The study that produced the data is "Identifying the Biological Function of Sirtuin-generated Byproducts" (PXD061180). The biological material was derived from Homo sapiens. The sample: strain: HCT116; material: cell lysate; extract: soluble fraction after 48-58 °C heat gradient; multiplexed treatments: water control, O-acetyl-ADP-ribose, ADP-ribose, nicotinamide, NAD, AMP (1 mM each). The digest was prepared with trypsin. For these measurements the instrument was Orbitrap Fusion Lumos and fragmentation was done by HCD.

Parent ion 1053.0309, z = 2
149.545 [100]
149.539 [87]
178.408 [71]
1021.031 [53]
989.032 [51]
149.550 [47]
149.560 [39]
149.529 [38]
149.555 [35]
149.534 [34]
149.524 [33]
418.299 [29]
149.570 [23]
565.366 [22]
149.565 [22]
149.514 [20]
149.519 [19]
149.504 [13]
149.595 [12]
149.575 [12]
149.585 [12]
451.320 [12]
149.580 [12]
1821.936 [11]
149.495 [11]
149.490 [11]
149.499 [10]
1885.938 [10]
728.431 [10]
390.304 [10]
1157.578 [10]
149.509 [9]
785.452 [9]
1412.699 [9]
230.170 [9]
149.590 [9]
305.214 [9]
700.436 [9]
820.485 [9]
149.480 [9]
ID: [+304.2071]-LFYGM[+15.9949]SSDTAM[+15.9949]NK[+304.2071]
Estimated confidence: 0.90
Calculated mass: 2104.0466 Da | Precursor mass error: +0.3 ppm | Bond coverage: 5 of 12 | From protein: GMP reductase 1 (GMPR, P36959) | Location: 265-277 | Species: Homo sapiens | Neutral mass: 2104.047 Da | Residues the ladder does not order: M5-N12
Fragment ions:
y1 +K[+304.2071]: 451.320
b1 +[+304.2071]-L: 418.299
b2 +F: 565.366
b3 +Y: 728.431
b4 +G: 785.452
y5-64: 820.485
b8-64: 1157.578
a1: 390.304
a3: 700.436
p-64^2: 1021.031
tag ion: 305.214